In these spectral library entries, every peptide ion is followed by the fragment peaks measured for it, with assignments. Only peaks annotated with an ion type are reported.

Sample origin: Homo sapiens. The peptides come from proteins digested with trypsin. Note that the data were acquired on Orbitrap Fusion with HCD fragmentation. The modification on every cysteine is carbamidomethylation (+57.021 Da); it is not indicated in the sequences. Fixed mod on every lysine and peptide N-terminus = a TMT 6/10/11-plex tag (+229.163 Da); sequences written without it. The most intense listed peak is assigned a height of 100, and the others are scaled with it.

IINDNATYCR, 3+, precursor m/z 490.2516
ion 133.043: 11 [imm. C(cam)]
ion 136.076: 23 [imm. Y]
ion 158.093: 8 [y1-NH3]
ion 175.119: 28 [y1]
ion 230.170: 100 [intact tag]
ion 315.258: 15 [a1]
ion 318.121: 15 [y2-NH3]
ion 335.148: 14 [y2]
ion 343.254: 52 [b1]
ion 456.339: 24 [b2]
ion 498.213: 26 [y3]
ion 570.384: 12 [b3]
ion 599.262: 15 [y4]
ion 670.300: 9 [y5]
ion 685.408: 24 [b4]
Probability: 99%

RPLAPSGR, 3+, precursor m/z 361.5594
ion 158.093: 13 [y1-NH3]
ion 175.119: 27 [y1]
ion 193.639: 11 [b1 2+]
ion 208.616: 13 [y4 2+]
ion 230.170: 100 [intact tag]
ion 233.652: 11 [b2-NH3 2+]
ion 319.172: 11 [y3]
ion 334.226: 13 [b4 2+]
ion 399.196: 13 [y4-NH3]
ion 416.222: 51 [y4]
ion 466.293: 18 [b2-NH3]
ion 487.260: 22 [y5]
ion 579.377: 19 [b3-NH3]
ion 600.343: 8 [y6]
ion 697.397: 23 [y7]
Probability: 99%

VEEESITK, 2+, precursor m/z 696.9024
ion 230.169: 100 [intact tag]
ion 241.082: 3 [internal-EE-H2O]
ion 259.092: 2 [internal-EE]
ion 301.242: 29 [a1]
ion 329.238: 29 [b1]
ion 376.275: 27 [y1]
ion 430.285: 5 [a2]
ion 458.279: 24 [b2]
ion 477.321: 29 [y2]
ion 559.322: 8 [a3]
ion 587.323: 18 [b3]
ion 590.411: 10 [y3]
ion 677.436: 19 [y4]
ion 687.896: 11 [precursor-H2O 2+]
ion 716.363: 25 [b4]
ion 775.401: 6 [a5]
ion 785.379: 5 [b5-H2O]
ion 803.395: 32 [b5]
ion 806.481: 13 [y5]
ion 888.483: 7 [a6]
ion 898.466: 8 [b6-H2O]
ion 916.483: 17 [b6]
ion 935.516: 15 [y6]
ion 999.504: 3 [b7-H2O]
ion 1017.531: 12 [b7]
ion 1046.551: 5 [y7-H2O]
ion 1064.564: 26 [y7]
Probability: 99%